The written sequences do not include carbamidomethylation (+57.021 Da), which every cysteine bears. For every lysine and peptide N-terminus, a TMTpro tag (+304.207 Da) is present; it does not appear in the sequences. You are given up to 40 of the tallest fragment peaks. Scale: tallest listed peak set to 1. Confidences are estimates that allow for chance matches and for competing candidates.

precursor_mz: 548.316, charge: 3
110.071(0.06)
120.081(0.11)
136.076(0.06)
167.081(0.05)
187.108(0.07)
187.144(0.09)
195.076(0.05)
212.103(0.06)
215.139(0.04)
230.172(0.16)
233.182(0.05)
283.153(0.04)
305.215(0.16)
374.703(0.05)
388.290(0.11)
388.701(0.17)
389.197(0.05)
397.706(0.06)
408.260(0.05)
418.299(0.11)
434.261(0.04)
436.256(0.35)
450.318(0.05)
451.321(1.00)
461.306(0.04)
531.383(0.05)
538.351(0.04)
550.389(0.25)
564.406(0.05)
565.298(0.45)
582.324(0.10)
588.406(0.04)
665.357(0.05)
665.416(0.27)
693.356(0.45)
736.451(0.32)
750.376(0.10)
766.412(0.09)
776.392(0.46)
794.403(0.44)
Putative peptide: MEQTIADVK [99%]
Chemical formula: C59[13C]14H125N13[15N]4O22S | Explained intensity: 72% | Bonds covered: 8 of 8 | Protein: Protein CBFA2T2 (CBFA2T2, O43439) | Position in protein: 478-486 | Organism: Homo sapiens | Neutral mass: 1641.926 Da
Explained peaks: y1 at 451.321; y2 at 550.389; y3 at 665.416; y4 at 736.451; b1 at 436.256; b2 at 565.298; b3 at 693.356; b4 at 794.403; b4-H2O at 776.392; a1 at 408.260; a3 at 665.357; a4 at 766.412; internal TI-CO at 187.144; internal TI at 215.139; cleaved tag at 305.215

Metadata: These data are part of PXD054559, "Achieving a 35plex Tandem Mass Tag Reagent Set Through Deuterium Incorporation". The origin of the sample is Homo sapiens. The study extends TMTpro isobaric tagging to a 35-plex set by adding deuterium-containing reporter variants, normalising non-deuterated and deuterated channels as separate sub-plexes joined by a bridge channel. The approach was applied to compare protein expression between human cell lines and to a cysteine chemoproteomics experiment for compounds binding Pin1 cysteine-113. Sample details: material: cells. Protein digestion was performed with trypsin. Frag. method: HCD.